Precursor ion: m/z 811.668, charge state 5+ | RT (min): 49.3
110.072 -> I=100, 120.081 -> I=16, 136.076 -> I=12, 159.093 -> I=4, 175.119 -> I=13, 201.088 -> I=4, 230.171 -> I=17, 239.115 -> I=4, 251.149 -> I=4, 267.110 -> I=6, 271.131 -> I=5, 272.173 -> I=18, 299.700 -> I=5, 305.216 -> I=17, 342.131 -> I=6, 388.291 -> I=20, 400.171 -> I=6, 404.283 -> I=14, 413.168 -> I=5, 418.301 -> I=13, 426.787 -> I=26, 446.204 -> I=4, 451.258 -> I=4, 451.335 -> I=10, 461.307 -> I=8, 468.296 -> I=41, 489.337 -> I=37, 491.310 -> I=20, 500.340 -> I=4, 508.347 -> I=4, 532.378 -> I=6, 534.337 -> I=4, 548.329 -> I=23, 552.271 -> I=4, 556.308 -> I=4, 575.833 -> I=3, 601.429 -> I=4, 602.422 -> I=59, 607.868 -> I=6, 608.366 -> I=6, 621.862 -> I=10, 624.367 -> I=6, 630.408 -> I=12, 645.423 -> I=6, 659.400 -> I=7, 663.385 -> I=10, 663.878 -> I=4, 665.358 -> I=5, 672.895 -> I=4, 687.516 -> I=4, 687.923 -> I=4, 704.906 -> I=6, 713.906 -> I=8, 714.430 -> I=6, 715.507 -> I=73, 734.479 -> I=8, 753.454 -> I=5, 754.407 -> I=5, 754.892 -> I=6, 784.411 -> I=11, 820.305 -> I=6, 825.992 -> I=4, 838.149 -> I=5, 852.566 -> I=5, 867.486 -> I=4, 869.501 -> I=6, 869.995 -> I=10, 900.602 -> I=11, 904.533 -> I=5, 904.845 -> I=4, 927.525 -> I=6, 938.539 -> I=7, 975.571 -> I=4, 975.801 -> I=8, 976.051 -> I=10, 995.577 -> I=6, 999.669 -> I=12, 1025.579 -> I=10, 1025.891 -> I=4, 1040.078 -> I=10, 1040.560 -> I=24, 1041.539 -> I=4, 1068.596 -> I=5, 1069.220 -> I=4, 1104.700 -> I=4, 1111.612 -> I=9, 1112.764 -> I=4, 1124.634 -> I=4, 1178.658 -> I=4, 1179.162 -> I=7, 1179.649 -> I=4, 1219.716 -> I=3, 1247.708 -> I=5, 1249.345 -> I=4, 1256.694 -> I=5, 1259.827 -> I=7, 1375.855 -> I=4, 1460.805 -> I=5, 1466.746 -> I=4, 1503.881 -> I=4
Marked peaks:
y1 +R	175.119
y4 +PPV	468.296
y5 +K[+304.2071]	900.602
y6 +V	999.669
y6^2	500.340
y7 +I	1112.764
y8 +F	1259.827
y8^2	630.408
y9^2 +D	687.923
y10 +E	1503.881
y12^2 +AY	869.501
y15^2 +PED	1040.078
b1 +[+304.2071]-I	418.301
b2 +A	489.337
b3 +I	602.422
b4 +L	715.507
b5 +H	852.566
b5^2	426.787
b6^2 +E	491.310
b7^2 +N	548.329
b8^2 +F	621.862
b12^3	659.400
y16-NH3^2	1247.708
b9-H2O^2	663.385
b9-NH3^2	663.878
b10-H2O^2	713.906
a4	687.516
HE-CO internal	239.115
HE internal	267.110
PED internal	342.131
PEDA internal	413.168
VK[+304.2071] internal	532.378
TTVK[+304.2071] internal	734.479
imm(H)	110.072
imm(F)	120.081
imm(Y)	136.076
tag ion	305.216
y12^2 M+1	869.995
Likeliest peptide: [+304.2071]-IAILHENFTTVK[+304.2071]PEDAYEDFIVK[+304.2071]PPVR
Match confidence: 99%
Runners-up: -
Modifications: a TMTpro tag on the N-terminus, a TMTpro tag on K12 and a TMTpro tag on K23 | Chemical formula: C170[13C]21H300N38[15N]6O51 | Intensity explained: 61% | Bond coverage: 18 of 26 | Species: Mus musculus

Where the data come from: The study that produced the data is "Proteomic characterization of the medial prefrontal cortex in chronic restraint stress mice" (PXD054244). Origin (species): Mus musculus. Recorded for this sample: material: medial prefrontal cortex. Proteins were digested with trypsin. Instrument = Orbitrap Fusion Lumos.